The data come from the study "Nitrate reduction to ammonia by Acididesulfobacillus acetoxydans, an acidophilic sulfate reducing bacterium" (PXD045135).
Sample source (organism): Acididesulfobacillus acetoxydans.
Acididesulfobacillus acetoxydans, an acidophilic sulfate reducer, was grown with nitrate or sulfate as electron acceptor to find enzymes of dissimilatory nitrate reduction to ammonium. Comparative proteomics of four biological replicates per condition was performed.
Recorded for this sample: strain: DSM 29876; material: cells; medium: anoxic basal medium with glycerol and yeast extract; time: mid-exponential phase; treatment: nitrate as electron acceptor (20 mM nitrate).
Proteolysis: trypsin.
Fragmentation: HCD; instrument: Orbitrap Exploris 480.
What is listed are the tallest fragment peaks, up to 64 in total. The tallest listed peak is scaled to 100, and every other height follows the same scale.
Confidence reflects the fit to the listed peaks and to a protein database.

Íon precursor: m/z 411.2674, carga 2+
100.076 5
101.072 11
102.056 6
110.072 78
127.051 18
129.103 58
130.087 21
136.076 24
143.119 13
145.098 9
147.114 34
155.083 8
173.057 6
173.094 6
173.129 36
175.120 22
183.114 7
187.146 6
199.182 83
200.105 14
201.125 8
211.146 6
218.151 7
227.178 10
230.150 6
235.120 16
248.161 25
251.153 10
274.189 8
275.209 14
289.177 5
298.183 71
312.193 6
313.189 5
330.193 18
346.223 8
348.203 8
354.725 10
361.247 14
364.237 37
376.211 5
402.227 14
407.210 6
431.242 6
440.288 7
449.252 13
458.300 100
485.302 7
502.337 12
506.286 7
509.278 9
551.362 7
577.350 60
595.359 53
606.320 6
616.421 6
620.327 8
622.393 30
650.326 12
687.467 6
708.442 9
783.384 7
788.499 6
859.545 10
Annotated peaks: 110.072 [imm(H)] | 129.103 [y1-H2O] | 130.087 [y1-NH3] | 147.114 [y1] | 199.182 [a2] | 211.146 [int. PL] | 227.178 [b2] | 230.150 [y2-H2O] | 235.120 [int. HP] | 248.161 [y2] | 251.153 [int. IH] | 289.177 [y5-H2O^2] | 298.183 [y5^2] | 312.193 [int. PLT] | 346.223 [b3-H2O] | 348.203 [int. IHP] | 354.725 [y6^2] | 361.247 [y3] | 364.237 [b3] | 440.288 [y4-H2O] | 449.252 [int. HPLT] | 458.300 [y4] | 577.350 [y5-H2O] | 595.359 [y5] | 708.442 [y6]
Top candidate: LIHPLTK
ID confidence: high
Formula: C39H68N10O9 | Theoretical neutral mass: 820.5171 Da | Share of listed intensity explained: 64% | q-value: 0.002 | Neutral mass: 820.520 Da | Stretches of unproven order: none